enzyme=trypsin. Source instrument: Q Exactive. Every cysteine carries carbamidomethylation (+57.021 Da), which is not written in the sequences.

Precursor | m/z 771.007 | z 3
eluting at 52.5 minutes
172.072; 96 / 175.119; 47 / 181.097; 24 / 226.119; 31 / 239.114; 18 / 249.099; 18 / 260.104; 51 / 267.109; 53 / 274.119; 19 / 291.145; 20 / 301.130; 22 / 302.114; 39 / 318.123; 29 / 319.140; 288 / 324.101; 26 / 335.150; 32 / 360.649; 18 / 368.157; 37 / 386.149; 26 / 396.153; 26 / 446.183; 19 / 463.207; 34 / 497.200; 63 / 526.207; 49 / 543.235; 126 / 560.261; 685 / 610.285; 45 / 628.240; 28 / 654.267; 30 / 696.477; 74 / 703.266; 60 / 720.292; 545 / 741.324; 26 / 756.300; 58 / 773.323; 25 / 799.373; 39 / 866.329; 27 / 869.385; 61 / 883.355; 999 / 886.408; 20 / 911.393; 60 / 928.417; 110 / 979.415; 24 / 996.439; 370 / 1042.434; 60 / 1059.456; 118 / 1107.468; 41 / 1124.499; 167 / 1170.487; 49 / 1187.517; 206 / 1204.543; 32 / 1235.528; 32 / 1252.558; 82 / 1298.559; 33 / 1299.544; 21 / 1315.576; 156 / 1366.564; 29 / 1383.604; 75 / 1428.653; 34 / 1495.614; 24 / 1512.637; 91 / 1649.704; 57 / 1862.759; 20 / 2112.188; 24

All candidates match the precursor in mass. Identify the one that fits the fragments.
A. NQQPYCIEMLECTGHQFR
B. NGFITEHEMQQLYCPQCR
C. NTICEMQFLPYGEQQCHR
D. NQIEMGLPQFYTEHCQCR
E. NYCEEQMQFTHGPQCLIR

Option B, NGFITEHEMQQLYCPQCR.

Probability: 0.99
Annotation: y6 = 883.355, y4 = 560.261, y5 = 720.292, y7 = 996.439, b3 = 319.140, b10 = 1187.517, y8 = 1124.499, b11 = 1315.576, y4-NH3 = 543.235, b9 = 1059.456, b8 = 928.417, b2 = 172.072, y11 = 1512.637, y9 = 1252.558, y10 = 1383.604, internal TEHE = 497.200, b8-NH3 = 911.393, y5-NH3 = 703.266, b9-NH3 = 1042.434, y12 = 1649.704, internal EH = 267.109, internal HEMQ = 526.207, b10-NH3 = 1170.487, y1 = 175.119, y8-NH3 = 1107.468, b7 = 799.373, b3-NH3 = 302.114, internal TEH = 368.157, y3 = 463.207, b12 = 1428.653, y2 = 335.150, y9-NH3 = 1235.528, internal PQ = 226.119, y2-NH3 = 318.123, y10-NH3 = 1366.564, y6-NH3 = 866.329, internal EHE = 396.153, internal YC = 324.101, internal CPQ = 386.149, y7-NH3 = 979.415, y11-NH3 = 1495.614, b3-H2O = 301.130, y14-NH3 = 1862.759, a3 = 291.145, y3-NH3 = 446.183, internal EH-H2O = 249.099, internal EH-CO = 239.114, y5²⁺ = 360.649